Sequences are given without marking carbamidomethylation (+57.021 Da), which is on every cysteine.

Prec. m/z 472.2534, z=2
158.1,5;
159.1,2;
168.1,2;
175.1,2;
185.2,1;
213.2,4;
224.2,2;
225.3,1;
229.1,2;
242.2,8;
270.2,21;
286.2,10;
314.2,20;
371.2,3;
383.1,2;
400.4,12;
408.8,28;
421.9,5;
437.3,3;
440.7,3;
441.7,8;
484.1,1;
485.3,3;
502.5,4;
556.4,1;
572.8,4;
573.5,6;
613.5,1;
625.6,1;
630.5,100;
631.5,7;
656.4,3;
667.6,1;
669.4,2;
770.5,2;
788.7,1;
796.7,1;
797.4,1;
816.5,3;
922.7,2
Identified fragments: 502.5 (y4), 573.5 (y5 +A), 630.5 (y6 +G), 816.5 (y7 +W), 408.8 (y7(2+)), 314.2 (b2 +(+26.02)-TW), 371.2 (b3 +G), 485.3 (y4-NH3), 286.2 (a2), 631.5 (y6 M+1)
Peptide call: (+26.02)-TWGANLQK, fairly confident
PTMs: an acetaldehyde adduct on the N-terminus
Calculated mass: 942.4923 Da
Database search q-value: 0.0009
Protein: Large ribosomal subunit protein bL28 (rpmB, P37807)
Residues: 28-35
Order not shown by the fragments: N5-K8

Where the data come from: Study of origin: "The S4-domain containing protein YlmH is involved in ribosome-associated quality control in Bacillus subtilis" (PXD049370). Organism of origin: Bacillus subtilis subsp. subtilis str. 168. The study looks for new ribosome rescue factors in Bacillus subtilis and identifies YlmH as a ribosome-associated quality control factor. Proteomics of anti-FLAG pull-downs (YlmH-FLAG, other tagged proteins and an untagged control) confirmed that YlmH co-purifies with 50S ribosomal subunit proteins. The sample: strain: 168; material: cells; medium: LB; extract: anti-FLAG affinity pull-down, in-gel tryptic digest. Protease used: trypsin. The peptides were measured on Q Exactive Plus. Fragment masses are of low resolution, good to about 0.5 m/z.